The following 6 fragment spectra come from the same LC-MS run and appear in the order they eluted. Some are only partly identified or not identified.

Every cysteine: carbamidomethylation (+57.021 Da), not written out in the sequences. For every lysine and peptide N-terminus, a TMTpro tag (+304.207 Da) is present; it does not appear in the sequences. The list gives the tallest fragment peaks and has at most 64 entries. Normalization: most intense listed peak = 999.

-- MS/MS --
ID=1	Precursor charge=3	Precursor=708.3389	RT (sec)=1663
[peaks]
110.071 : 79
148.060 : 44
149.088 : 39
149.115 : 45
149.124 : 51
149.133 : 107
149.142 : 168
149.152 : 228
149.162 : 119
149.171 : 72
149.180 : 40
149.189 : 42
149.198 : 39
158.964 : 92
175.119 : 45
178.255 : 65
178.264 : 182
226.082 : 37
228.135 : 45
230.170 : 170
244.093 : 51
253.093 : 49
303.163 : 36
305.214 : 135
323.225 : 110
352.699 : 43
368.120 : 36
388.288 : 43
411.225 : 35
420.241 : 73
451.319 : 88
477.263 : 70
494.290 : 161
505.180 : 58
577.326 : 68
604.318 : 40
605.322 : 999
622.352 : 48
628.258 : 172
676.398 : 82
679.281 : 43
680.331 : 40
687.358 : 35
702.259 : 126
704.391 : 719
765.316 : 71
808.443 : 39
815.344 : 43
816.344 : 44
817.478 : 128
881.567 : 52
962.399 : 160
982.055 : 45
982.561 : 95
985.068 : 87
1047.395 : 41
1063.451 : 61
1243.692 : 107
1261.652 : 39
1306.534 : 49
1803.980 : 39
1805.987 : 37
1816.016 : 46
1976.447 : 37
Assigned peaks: 110.071 -> imm H, 148.060 -> y1, 226.082 -> internal-NE-H2O, 228.135 -> internal-QV, 244.093 -> internal-NE, 253.093 -> internal-HD, 305.214 -> intact tag, 368.120 -> internal-HDD, 420.241 -> b1, 477.263 -> b2, 505.180 -> internal-HHDD, 577.326 -> a3, 605.322 -> b3, 628.258 -> y5, 676.398 -> a4, 687.358 -> b4-NH3, 704.391 -> b4, 765.316 -> y6, 817.478 -> b5, 962.399 -> y8, 1063.451 -> y9, 1306.534 -> y11
Rank 1: DGQVINETS(-18.01)QHHDDLE
Reliability: leaning, 80%
Also possible: DGQVINET(-18.01)SQHHDDLE [doubtful, 5%]; something else [doubtful, 15%]
The site of the modification is ambiguous.
Measured neutral mass: 2121.995 Da

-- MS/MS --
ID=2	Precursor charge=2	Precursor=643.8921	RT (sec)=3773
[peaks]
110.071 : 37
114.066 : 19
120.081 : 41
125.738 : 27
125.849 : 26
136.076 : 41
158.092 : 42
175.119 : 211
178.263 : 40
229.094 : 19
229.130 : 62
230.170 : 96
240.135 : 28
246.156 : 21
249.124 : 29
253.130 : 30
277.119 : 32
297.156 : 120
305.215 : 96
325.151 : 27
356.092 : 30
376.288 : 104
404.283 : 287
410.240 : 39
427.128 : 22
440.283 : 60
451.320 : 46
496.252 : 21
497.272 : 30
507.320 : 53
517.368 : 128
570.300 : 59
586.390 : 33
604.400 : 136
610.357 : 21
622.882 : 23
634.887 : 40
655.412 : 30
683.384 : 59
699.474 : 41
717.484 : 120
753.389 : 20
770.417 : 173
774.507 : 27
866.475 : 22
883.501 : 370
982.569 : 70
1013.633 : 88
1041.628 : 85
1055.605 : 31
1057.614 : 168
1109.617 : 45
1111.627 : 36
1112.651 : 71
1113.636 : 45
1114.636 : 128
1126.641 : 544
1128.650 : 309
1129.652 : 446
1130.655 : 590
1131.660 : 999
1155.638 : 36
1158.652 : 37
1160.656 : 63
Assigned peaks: 158.092 -> y1-NH3, 175.119 -> y1, 229.130 -> y2-NH3, 246.156 -> y2, 305.215 -> intact tag, 325.151 -> internal-IGD(-18.01)G, 376.288 -> a1, 404.283 -> b1, 496.252 -> y5-NH3, 517.368 -> b2, 570.300 -> y6, 586.390 -> b3-H2O, 604.400 -> b3, 634.887 -> p-H2O 2+, 683.384 -> y7, 699.474 -> b4-H2O, 717.484 -> b4, 753.389 -> y8-NH3, 770.417 -> y8, 774.507 -> b5, 866.475 -> y9-NH3, 883.501 -> y9, 1013.633 -> a8, 1041.628 -> b8
Rank 1: VLSIGD(-18.01)GIAR
Reliability: fairly confident, 85%
Also possible: something else [doubtful, 15%]
Chemical formula: C51[13C]7H100N14[15N]2O16
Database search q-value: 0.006
Measured neutral mass: 1285.770 Da

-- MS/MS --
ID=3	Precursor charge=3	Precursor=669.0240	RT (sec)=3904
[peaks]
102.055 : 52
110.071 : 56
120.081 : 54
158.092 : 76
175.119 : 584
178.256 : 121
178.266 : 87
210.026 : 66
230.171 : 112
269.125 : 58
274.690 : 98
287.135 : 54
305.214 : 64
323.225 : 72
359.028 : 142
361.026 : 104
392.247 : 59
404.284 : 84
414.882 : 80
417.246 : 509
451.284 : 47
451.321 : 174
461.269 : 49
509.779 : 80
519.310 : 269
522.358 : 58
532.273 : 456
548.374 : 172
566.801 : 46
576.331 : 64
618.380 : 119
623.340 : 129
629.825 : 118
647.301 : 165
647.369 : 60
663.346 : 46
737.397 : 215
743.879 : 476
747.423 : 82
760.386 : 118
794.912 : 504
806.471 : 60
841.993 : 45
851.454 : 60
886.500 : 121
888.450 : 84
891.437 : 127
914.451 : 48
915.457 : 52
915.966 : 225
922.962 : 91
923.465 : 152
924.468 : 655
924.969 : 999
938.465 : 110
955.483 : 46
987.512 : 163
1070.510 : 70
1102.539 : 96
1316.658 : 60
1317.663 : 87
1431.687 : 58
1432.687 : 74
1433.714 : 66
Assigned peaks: 102.055 -> imm E, 158.092 -> y1-NH3, 175.119 -> y1, 287.135 -> y2-NH3, 305.214 -> intact tag, 404.284 -> b1, 417.246 -> y3, 509.779 -> b6 2+, 519.310 -> b2, 532.273 -> y4, 566.801 -> b7 2+, 618.380 -> b3, 623.340 -> b8 2+, 629.825 -> y10 2+, 647.301 -> y5, 663.346 -> p-NH3 3+, 737.397 -> b10 2+, 743.879 -> y12 2+, 747.423 -> b4, 760.386 -> y6, 794.912 -> b11 2+, 851.454 -> b12 2+, 886.500 -> b5-NH3, 987.512 -> y8, 1102.539 -> y9
Rank 1: VDVERDNLIDDLQ(+0.98)R
Reliability: confident, 99%
Chemical formula: C78[13C]7H142N22[15N]2O31
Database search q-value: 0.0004
Measured neutral mass: 2004.050 Da

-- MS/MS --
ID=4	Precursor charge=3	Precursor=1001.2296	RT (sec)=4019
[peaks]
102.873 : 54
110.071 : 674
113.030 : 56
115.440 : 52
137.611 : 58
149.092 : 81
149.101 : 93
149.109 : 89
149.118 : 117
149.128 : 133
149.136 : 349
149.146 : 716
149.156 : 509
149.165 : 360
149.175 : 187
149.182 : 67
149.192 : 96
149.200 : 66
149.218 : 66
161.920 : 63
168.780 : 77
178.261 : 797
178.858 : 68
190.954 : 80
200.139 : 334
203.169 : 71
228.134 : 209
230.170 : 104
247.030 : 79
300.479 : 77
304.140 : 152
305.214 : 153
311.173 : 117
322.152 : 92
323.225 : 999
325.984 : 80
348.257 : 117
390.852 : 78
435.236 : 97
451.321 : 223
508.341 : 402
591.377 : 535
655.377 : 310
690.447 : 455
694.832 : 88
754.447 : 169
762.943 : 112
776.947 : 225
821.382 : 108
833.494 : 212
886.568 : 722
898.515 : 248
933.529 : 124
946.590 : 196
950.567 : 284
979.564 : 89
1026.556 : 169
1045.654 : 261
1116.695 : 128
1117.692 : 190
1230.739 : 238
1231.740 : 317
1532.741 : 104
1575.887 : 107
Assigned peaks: 110.071 -> imm H, 304.140 -> internal-PSH-H2O, 305.214 -> intact tag, 322.152 -> internal-PSH, 435.236 -> internal-PSHL, 451.321 -> y1, 508.341 -> y2, 591.377 -> y3-CH4SO, 655.377 -> y3, 690.447 -> y4-CH4SO, 754.447 -> y4, 886.568 -> y6-CH4SO, 946.590 -> b6, 950.567 -> y6, 979.564 -> p-CH4SO 3+, 1045.654 -> b7, 1116.695 -> b8, 1117.692 -> b8 13C, 1230.739 -> b9, 1231.740 -> b9 13C
Rank 1: NITLSLVANPSHLEAADPVVM(+15.99)GK picked at isotope +1
Reliability: doubtful, 35%
Also possible: NITLSLVAN(+0.98)PSHLEAADPVVM(+15.99)GK [doubtful, 30%]; something else [doubtful, 35%]
The extra dalton could be deamidation or an isotope peak.
Measured neutral mass: 3000.667 Da (M+1 peak)

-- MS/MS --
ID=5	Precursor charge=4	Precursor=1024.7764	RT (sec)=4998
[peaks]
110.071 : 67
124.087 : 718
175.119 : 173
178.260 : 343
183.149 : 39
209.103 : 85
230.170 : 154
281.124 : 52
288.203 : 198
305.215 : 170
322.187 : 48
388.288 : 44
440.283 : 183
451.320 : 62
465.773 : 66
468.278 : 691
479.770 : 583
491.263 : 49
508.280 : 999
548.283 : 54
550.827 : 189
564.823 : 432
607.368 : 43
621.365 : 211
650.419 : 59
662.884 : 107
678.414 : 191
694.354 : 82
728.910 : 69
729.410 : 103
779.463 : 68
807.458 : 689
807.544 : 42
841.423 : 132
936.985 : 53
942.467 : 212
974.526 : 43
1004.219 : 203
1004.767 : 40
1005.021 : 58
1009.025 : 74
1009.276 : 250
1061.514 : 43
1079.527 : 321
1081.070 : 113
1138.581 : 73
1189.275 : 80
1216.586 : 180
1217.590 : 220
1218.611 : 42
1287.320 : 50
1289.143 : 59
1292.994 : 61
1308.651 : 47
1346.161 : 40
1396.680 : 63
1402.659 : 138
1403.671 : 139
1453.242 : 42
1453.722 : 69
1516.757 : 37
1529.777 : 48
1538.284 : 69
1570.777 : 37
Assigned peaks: no ion series assigned
Rank 1: unknown
Measured neutral mass: 4095.076 Da

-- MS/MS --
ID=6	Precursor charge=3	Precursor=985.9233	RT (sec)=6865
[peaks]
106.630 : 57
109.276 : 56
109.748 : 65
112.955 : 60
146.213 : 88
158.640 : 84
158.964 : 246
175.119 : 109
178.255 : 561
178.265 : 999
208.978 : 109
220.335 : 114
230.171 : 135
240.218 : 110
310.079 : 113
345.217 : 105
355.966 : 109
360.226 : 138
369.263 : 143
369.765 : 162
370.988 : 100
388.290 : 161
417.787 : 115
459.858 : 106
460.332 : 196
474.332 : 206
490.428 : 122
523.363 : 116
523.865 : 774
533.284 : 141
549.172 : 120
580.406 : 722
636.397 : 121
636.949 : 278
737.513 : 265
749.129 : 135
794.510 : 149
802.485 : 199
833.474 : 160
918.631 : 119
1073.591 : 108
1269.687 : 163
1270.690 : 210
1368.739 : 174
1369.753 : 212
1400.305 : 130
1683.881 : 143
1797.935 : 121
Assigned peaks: 175.119 -> y1, 369.263 -> b1 2+, 417.787 -> b2 2+, 474.332 -> b3 2+, 523.865 -> b4 2+, 580.406 -> b5 2+, 636.949 -> b6 2+, 737.513 -> b1, 794.510 -> b9 2+, 802.485 -> y7, 1269.687 -> y12, 1270.690 -> y12 13C, 1368.739 -> y13, 1369.753 -> y13 13C, 1683.881 -> y16
Rank 1: KPLVIIAEDVD(-18.01)GEALSTLVLNR
Reliability: doubtful, 25%
Also possible: KPLVIIAEDVDGE(-18.01)ALSTLVLNR [doubtful, 10%]; something else [leaning, 65%]
The site of the modification is ambiguous.
Measured neutral mass: 2954.748 Da

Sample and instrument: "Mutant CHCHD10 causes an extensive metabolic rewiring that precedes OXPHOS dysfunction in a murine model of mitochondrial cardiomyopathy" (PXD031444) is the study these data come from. Biological source: Mus musculus. Conditions of this sample: material: heart. Proteins were cut into peptides with trypsin. Acquired on Orbitrap Fusion Lumos with HCD.